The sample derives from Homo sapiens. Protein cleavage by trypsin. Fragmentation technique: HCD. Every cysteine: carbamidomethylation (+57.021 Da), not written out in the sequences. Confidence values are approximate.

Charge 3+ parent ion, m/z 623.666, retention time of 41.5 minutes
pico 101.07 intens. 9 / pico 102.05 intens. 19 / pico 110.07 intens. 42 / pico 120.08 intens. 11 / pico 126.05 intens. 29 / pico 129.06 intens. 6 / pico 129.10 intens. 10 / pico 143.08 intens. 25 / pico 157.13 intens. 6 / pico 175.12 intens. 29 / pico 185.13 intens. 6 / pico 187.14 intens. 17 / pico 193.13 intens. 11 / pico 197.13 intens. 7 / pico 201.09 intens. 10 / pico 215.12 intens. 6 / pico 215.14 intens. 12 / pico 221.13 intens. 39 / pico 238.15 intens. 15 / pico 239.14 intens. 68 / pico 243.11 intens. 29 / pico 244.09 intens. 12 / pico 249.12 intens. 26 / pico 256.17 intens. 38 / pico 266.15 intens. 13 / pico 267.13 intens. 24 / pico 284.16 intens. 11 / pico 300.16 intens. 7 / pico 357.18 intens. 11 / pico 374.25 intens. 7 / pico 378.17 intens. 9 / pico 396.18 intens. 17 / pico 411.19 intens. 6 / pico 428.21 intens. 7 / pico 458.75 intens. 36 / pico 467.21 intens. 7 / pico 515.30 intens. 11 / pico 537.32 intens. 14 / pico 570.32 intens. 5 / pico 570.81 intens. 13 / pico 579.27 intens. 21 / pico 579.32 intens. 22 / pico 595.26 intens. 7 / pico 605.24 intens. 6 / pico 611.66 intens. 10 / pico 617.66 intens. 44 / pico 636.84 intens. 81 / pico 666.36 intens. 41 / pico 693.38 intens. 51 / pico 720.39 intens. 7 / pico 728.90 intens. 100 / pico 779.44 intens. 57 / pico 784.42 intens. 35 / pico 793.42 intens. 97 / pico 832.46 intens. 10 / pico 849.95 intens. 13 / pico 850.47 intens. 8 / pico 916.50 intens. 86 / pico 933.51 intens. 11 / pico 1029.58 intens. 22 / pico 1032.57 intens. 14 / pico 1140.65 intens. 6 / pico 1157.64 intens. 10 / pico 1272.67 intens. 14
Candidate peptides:
1) [Acetyl]-QLEAIDQLHLEYAKR: 99%
Formula: C83H133N23O26 | Calculated monoisotopic mass: 1867.9792 Da | Intensity explained: 73% | Backbone bonds with an ion: 13 of 14 | From protein: Alpha-actinin-4 (ACTN4, O43707) | Taxon: Homo sapiens | Observed mass: 1867.976 Da | Order taken from the database: A13-K14
Identified fragments:
101.07 imm(Q)
102.05 imm(E)
110.07 imm(H)
143.08 a1
157.13 int(AI-CO)
175.12 y1
185.13 int(AI)
201.09 int(EA)
244.09 int(DQ)
256.17 a2
266.15 b2-H2O
267.13 b2-NH3
284.16 b2
300.16 int(AID)
357.18 int(IDQ)
374.25 y3
396.18 b3-NH3
428.21 int(AIDQ)
458.75 y7(2+)
467.21 b4-NH3
515.30 y8(2+)
537.32 y4
570.32 y9-H2O(2+)
570.81 y9-NH3(2+)
579.32 y9(2+)
617.66 precursor-H2O(3+)
636.84 y10(2+)
666.36 y5
693.38 y11(2+)
720.39 y12-NH3(2+)
728.90 y12(2+)
779.44 y6
784.42 y13-H2O(2+)
793.42 y13(2+)
849.95 y14(2+)
916.50 y7
1029.58 y8
1157.64 y9
1272.67 y10